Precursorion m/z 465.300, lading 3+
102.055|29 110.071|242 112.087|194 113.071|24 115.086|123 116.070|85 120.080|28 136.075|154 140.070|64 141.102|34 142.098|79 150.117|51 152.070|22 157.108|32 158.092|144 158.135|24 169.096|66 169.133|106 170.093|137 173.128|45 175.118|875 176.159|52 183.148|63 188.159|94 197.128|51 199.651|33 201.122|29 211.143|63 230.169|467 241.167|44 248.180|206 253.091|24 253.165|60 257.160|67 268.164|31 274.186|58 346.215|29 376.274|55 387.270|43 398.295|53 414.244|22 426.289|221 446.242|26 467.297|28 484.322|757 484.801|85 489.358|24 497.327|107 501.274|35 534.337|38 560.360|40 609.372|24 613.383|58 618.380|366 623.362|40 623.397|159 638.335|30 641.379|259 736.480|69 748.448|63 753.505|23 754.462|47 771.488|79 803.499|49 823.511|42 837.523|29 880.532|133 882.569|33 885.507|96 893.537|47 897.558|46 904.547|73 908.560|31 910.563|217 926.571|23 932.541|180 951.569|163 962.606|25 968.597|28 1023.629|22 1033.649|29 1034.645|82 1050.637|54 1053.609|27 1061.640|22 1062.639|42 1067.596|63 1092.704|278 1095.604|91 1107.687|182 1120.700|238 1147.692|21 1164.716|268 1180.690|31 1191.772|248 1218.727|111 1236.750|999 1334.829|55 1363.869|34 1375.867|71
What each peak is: 175.118: y(1) +R | 274.186: y(2) +V | 387.270: y(3) +I | 484.322: y(4) +P | 753.505: y(6) +LR | 897.558: y(8) +GS | 968.597: y(9) +A | 484.801: y(9)++ | 534.337: y(10)++ +V | 426.289: b(2) +(tmt)-PV | 497.327: b(3) +A | 641.379: b(5) +GS | 754.462: b(6) +L | 910.563: b(7) +R | 1120.700: b(9) +PI | 157.108: y(1)-H2O | 158.092: y(1)-NH3 | 257.160: y(2)-NH3 | 467.297: y(4)-NH3 | 623.397: y(5)-NH3 | 736.480: y(6)-NH3 | 823.511: y(7)-NH3 | 880.532: y(8)-NH3 | 951.569: y(9)-NH3 | 1050.637: y(10)-NH3 | 893.537: b(7)-NH3 | 398.295: a(2) | 613.383: a(5) | 882.569: a(7) | 1092.704: a(9) | 414.244: GSLR internal | 112.087: R-NH3 immonium | 230.169: tag ion
Sequences that fit:
  (tmt)-PVAGSLRPIVR (confidence 99%)
Modifications: a TMT 6/10/11-plex tag on the N-terminus
Elemental formula: C60[13C]4H113N18[15N]O15
Matched intensity: 47%
Bond coverage: 9 of 10
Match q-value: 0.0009
Order not fixed by the main ion series: G4-S5

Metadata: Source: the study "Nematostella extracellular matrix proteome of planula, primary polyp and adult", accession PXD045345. Sample from Nematostella vectensis. Conditions of this sample: material: decellularized mesoglea (extracellular matrix). Digested with trypsin. The mass spectrometer used for acquisition was Q Exactive.